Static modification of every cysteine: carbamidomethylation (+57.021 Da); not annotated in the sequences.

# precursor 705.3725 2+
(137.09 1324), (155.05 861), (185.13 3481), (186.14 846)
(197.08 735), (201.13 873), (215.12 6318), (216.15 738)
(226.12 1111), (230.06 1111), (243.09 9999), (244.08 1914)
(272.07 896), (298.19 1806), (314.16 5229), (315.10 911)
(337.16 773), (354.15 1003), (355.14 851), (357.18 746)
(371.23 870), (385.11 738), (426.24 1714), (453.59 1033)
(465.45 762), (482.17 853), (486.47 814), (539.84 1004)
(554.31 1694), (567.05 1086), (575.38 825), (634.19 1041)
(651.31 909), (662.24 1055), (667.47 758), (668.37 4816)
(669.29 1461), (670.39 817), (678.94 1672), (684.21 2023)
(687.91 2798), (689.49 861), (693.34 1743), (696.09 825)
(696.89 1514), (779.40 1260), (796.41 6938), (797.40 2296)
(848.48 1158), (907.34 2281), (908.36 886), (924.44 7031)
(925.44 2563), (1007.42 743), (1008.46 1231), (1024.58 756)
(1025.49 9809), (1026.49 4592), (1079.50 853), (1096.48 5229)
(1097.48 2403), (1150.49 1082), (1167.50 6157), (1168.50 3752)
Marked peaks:
m/z 243.09: b(2)
m/z 1025.49: y(8)
m/z 924.44: y(7)
m/z 796.41: y(6)
m/z 215.12: a(2)
m/z 1167.50: y(10)
m/z 314.16: b(3)
m/z 1096.48: y(9)
m/z 668.37: y(5)
m/z 1026.49: y(8) 13C
m/z 1168.50: y(10) 13C
m/z 185.13: y(1)
m/z 925.44: y(7) 13C
m/z 1097.48: y(9) 13C
m/z 797.40: y(6) 13C
m/z 298.19: y(2)
m/z 426.24: y(3)
m/z 554.31: y(4)
m/z 669.29: y(5) 13C
m/z 779.40: y(6)-NH3
m/z 1008.46: y(8)-NH3
m/z 651.31: y(5)-NH3
m/z 1079.50: y(9)-NH3
m/z 357.18: a(4)
m/z 1007.42: y(8)-H2O
m/z 385.11: b(4)
Peptide matches:
  LEAATQQNQQLR[Label:13C(6)15N(4)] (99%)
Modifications: a heavy SILAC label on R12
Calculated mass: 1408.7298 Da
Cleavages seen: 10 of 11
Source protein: Golgin subfamily A member 2 (GOLGA2, Q08379)
Location: 675-686
Organism: Homo sapiens
Neutral mass: 1408.730 Da

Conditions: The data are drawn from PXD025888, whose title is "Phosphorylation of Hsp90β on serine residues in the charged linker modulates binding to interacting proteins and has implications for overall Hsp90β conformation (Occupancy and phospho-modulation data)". The analysed material came from Homo sapiens. The instrument was Orbitrap Fusion. MS2 resolution: low (0.5 m/z tolerance).